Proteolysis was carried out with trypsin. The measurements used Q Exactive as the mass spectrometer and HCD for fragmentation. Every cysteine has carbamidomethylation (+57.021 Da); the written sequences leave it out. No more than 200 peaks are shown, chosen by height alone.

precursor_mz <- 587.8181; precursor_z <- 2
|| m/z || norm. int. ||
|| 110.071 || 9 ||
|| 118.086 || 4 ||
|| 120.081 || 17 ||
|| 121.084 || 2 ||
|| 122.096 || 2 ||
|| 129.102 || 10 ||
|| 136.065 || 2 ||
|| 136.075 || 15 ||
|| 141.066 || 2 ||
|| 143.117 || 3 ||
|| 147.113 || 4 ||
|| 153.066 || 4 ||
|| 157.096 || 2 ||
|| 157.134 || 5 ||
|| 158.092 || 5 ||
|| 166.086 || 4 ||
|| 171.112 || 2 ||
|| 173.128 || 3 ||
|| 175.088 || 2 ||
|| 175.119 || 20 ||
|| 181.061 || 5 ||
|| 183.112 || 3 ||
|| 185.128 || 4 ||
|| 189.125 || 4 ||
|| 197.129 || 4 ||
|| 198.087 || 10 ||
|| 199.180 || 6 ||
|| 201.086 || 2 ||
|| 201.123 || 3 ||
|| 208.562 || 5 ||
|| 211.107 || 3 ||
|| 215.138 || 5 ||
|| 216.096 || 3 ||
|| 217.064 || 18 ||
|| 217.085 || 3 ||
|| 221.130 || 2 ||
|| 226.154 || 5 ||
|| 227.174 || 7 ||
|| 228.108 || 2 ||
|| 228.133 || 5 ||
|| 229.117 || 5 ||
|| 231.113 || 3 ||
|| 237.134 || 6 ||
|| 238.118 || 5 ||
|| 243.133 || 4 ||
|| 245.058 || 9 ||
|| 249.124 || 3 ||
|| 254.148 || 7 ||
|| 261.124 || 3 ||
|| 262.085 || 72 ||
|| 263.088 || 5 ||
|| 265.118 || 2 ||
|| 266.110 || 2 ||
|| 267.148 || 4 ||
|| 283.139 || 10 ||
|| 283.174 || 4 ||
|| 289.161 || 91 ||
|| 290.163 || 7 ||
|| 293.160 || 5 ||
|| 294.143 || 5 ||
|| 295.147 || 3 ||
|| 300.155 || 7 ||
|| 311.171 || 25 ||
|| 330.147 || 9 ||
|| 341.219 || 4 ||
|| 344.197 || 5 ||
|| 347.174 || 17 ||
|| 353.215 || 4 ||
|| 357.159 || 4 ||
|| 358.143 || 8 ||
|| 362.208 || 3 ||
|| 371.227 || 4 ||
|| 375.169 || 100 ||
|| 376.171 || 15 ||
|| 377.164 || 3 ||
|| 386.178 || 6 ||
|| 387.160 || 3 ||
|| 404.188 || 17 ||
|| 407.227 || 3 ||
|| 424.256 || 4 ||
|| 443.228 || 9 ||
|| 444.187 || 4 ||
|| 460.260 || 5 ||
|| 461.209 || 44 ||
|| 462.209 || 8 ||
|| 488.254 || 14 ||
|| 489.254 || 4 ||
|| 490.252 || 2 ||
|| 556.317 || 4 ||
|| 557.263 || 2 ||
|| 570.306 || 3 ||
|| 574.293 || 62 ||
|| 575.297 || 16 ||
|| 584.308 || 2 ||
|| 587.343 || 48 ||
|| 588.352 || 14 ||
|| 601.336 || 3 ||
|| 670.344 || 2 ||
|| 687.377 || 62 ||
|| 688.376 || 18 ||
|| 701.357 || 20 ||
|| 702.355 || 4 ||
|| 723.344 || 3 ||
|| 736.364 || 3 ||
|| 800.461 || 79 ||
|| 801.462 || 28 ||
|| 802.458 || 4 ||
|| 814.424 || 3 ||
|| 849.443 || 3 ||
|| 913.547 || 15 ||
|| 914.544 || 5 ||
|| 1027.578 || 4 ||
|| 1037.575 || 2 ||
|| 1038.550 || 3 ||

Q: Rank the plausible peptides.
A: M[Oxidation]NILIIGN[Deamidated]GGR
Assignment confidence: confident, 99%

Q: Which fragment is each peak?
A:
b3: 375.17
y3: 289.16
y8: 800.46
b2: 262.09
y6: 574.29
y7: 687.38
y5: 461.21
y8 M+1: 801.46
b3-CH4SO: 311.17
y1: 175.12
y7 M+1: 688.38
y4: 404.19
a3: 347.17
y6 M+1: 575.30
b3 M+1: 376.17
y9: 913.55
b4: 488.25
b2-CH4SO: 198.09
b2-NH3: 245.06
y5 M+1: 462.21
b3-NH3: 358.14
y3 M+1: 290.16
IL internal: 227.17
y4-H2O: 386.18
IL-CO internal: 199.18
y9 M+1: 914.54
a4: 460.26
y7^2: 344.20
NI internal: 228.13
b2 M+1: 263.09
y1-NH3: 158.09
b4-CH4SO: 424.26
y5-NH3: 444.19
b3-H2O: 357.16
b4 M+1: 489.25
y8 M+2: 802.46
NIL internal: 341.22
y4-NH3: 387.16
IG-CO internal: 143.12
b5: 601.34
IG internal: 171.11
y6-NH3: 557.26
b5-NH3: 584.31
y7-NH3: 670.34

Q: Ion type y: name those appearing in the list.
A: y1, y3, y4, y5, y6, y7, y8 and y9.

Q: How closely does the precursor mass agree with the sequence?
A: Theoretical m/z = 587.8161, thus error = +3.4 ppm.

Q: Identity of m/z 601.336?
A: m/z 601.336 is b5: the first 5 residues (MNILI), charge 1+.